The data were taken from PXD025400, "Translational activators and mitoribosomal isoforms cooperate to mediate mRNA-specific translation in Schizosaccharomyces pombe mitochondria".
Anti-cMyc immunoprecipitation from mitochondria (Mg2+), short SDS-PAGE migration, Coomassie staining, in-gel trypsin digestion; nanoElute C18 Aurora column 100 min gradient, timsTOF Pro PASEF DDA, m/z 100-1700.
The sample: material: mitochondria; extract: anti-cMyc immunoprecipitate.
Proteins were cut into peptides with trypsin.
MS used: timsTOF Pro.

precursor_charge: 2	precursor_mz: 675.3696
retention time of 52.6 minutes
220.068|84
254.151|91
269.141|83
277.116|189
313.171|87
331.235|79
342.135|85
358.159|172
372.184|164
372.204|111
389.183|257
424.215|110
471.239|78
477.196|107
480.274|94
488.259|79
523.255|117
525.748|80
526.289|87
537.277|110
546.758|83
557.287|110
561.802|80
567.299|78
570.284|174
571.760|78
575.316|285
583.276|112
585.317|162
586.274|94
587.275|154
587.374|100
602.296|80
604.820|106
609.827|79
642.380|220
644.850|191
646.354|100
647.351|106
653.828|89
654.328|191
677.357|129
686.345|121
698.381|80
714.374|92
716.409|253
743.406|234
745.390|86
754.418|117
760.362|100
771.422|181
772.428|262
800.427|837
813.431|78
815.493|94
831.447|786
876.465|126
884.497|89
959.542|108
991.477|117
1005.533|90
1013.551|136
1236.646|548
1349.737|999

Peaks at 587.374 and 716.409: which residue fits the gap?
Between the peaks lies a gap of 129.035, matching glutamate (E), for which the residue mass is 129.043.

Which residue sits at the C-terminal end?
It is lysine (K).

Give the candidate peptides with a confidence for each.
INYKDELVEVK (99%)

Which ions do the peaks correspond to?
1349.74 (precursor), 831.45 (y7), 1236.65 (y10), 716.41 (y6), 358.16 (int DEL), 959.54 (y8), 587.37 (y5), 480.27 (y8^2), 561.80 (y9^2), 488.26 (b8^2), 609.83 (y10-H2O^2), 813.43 (y7-H2O)

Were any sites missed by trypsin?
Yes: after K4 (1 in all).